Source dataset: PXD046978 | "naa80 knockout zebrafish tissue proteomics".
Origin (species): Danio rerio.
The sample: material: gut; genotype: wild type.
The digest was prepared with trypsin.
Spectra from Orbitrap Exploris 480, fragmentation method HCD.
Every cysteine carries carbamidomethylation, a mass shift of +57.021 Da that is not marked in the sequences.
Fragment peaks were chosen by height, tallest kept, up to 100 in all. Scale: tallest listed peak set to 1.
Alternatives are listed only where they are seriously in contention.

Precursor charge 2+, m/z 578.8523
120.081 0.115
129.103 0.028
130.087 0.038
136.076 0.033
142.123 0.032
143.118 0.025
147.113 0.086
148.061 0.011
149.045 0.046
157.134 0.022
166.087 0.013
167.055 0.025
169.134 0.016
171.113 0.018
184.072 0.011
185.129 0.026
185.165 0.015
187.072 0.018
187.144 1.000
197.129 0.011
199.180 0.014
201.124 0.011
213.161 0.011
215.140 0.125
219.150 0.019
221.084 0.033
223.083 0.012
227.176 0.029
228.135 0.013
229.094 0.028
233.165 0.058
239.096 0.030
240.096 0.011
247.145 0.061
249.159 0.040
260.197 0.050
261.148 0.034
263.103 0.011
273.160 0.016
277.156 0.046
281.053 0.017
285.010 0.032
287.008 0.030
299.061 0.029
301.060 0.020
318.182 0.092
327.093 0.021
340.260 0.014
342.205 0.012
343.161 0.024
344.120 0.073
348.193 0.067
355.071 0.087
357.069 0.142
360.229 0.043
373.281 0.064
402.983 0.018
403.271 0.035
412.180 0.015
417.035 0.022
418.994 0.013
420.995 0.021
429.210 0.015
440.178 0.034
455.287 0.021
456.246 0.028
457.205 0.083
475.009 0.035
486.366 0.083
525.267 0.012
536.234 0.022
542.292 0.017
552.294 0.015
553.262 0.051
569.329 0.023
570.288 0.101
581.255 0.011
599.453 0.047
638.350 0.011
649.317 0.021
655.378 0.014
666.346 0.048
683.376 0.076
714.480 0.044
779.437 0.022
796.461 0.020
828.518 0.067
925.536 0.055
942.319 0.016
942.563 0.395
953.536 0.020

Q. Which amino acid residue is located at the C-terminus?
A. K, that is, lysine.

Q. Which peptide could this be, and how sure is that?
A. TINNDILLIK (prob. 0.99)

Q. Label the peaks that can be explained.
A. {"y1-H2O": 129.10, "y1-NH3": 130.09, "y1": 147.11, "a2": 187.14, "b2-H2O": 197.13, "IL-CO internal": 199.18, "b2": 215.14, "IL internal": 227.18, "IN internal": 228.14, "NN internal": 229.09, "y2": 260.20, "ILL internal": 340.26, "DIL internal": 342.21, "NDI internal": 343.16, "NND internal": 344.12, "y3": 373.28, "DILL internal": 455.29, "NDIL internal": 456.25, "INND internal": 457.21, "y4": 486.37, "y5": 599.45, "y6": 714.48, "y7": 828.52, "y8-NH3": 925.54, "y8": 942.56}

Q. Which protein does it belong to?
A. chymotrypsin (ctrb.1, Q7SX97), residues 116 to 125; it is shared, with other genes numbering 1.

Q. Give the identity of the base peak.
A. m/z 187.144 represents a2, namely the first 2 residues (TI), charge 1+, minus CO.

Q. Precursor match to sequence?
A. The m/z should be 578.8504 in theory, so the error is +3.2 ppm.

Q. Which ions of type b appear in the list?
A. b2.